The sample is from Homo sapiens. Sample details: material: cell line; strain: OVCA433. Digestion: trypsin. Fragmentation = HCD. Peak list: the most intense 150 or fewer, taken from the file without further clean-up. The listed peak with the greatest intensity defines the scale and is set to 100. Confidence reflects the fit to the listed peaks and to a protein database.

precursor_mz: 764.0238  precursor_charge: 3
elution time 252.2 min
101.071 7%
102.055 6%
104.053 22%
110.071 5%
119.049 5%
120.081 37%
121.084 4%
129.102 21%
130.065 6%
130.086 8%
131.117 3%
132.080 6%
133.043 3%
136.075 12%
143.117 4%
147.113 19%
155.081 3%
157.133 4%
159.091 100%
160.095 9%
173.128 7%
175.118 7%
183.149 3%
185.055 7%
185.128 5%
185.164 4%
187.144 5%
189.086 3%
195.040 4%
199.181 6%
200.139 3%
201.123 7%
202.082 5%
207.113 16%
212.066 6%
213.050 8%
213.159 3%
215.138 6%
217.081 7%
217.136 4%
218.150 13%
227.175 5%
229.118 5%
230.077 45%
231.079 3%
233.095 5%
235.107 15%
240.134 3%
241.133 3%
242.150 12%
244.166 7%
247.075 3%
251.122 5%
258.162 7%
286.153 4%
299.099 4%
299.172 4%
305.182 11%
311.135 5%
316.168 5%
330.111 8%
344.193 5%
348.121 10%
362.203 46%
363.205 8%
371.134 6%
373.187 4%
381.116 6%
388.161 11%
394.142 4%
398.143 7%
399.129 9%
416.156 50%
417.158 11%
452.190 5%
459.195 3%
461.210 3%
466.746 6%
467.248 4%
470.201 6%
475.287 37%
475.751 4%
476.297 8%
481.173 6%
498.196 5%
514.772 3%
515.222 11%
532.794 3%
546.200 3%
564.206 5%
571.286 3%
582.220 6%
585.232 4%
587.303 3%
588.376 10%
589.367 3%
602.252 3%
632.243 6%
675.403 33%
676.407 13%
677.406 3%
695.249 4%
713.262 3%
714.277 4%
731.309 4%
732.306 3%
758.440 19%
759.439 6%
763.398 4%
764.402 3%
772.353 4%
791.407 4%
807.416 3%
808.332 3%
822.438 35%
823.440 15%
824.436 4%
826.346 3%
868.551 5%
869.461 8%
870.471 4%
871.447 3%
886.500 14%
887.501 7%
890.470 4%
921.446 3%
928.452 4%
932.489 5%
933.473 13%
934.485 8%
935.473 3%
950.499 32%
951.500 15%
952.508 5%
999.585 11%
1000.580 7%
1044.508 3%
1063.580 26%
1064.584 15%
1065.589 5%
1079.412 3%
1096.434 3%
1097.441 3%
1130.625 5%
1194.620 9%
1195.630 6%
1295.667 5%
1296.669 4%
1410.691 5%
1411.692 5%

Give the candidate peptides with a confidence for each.
DNWVSFMDTMLQM(ox)SILGSAK (prob. 0.99)

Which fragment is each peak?
imm(W) at 159.09 | b3 at 416.16 | y4 at 362.20 | b2 at 230.08 | imm(F) at 120.08 | y5 at 475.29 | y8 at 822.44 | y7 at 675.40 | y9 at 950.50 | y10 at 1063.58 | imm(M) at 104.05 | y1-H2O at 129.10 | y8-CH4SO at 758.44 | y1 at 147.11 | internal-SF-CO at 207.11 | y10 iso1 at 1064.58 | y9 iso1 at 951.50 | internal-SF at 235.11 | y8 iso1 at 823.44 | y9-CH4SO at 886.50 | y7 iso1 at 676.41 | y9-NH3 at 933.47 | y2 at 218.15 | internal-LQ at 242.15 | y3 at 305.18 | b4 at 515.22 | y10-CH4SO at 999.59 | b3 iso1 at 417.16 | a3 at 388.16 | y6 at 588.38 | internal-MDT at 348.12 | y11 at 1194.62 | b3-NH3 at 399.13 | imm(W) iso1 at 160.10 | b2-NH3 at 213.05 | y1-NH3 at 130.09 | y4 iso1 at 363.21 | internal-MDT-H2O at 330.11 | y2-NH3 at 201.12 | y9-CH4SO iso1 at 887.50 | b3-H2O at 398.14 | internal-DT at 217.08 | internal-WV-CO at 258.16 | imm(Q) at 101.07 | internal-SFMD at 481.17 | y9-H2O 2+ at 466.75 | b2-H2O at 212.07 | y8-CH4SO iso1 at 759.44 | internal-IL-CO at 199.18 | y11 iso1 at 1195.63 | y9 iso2 at 952.51 | y4-H2O at 344.19 | y12 at 1295.67 | a2 at 202.08 | b4-NH3 at 498.20 | y9-H2O at 932.49 | internal-IL at 227.18 | y10 iso2 at 1065.59 | y13 iso1 at 1411.69 | y11-CH4SO at 1130.63 | y13 at 1410.69 | internal-TM at 233.10 | y9-H2O 2+ iso1 at 467.25 | b6-H2O at 731.31 | internal-WVS at 373.19 | internal-FMD at 394.14 | b5-NH3 at 585.23 | y12 iso1 at 1296.67 | internal-WV at 286.15 | imm(F) iso1 at 121.08 | y9 2+ at 475.75 | b5 at 602.25 | b6-H2O iso1 at 732.31 | internal-MD at 247.08 | b9-NH3 at 1079.41 | b9 at 1096.43 | internal-DT-CO at 189.09 | y7 iso2 at 677.41 | y2-H2O at 200.14 | b9 iso1 at 1097.44 | b2 iso1 at 231.08

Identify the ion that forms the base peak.
The m/z 159.091 peak is imm(W), meaning the immonium ion of tryptophan.

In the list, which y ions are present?
y1, y2, y3, y4, y5, y6, y7, y8, y9, y10, y11, y12 and y13.

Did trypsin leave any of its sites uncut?
There are none.